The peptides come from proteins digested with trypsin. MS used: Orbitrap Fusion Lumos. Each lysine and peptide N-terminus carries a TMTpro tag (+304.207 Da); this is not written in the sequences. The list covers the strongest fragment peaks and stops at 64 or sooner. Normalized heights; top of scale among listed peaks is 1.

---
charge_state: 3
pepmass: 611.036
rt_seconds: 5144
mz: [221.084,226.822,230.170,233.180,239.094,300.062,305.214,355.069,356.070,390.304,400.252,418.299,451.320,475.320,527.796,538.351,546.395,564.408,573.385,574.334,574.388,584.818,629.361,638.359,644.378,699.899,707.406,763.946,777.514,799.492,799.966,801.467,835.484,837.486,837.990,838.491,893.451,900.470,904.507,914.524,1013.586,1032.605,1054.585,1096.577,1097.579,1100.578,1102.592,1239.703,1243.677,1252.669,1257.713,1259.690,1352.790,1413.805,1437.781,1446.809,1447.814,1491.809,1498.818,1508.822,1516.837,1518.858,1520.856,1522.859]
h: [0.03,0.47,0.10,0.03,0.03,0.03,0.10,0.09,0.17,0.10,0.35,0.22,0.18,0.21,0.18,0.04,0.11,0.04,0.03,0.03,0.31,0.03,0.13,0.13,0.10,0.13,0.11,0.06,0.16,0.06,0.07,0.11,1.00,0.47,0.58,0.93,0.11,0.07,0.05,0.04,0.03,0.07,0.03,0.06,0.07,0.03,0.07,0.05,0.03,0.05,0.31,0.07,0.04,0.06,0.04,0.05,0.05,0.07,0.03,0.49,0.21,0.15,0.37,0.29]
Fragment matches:
* 451.320 = y1
* 564.408 = y2
* 777.514 = y5
* 914.524 = y6
* 1013.586 = y7
* 1257.713 = y9
* 629.361 = y9^2
* 1413.805 = y11
* 707.406 = y11^2
* 418.299 = b1
* 475.320 = b2
* 574.388 = b3
* 1054.585 = b7
* 1239.703 = y9-H2O
* 390.304 = a1
* 546.395 = a3
* 305.214 = cleaved tag
ID: IGVPFVDGGVIK + a sodium ion in place of a proton (+21.982 Da) (site open)
Confidence: 90%
Precursor neutral mass: 1830.086 Da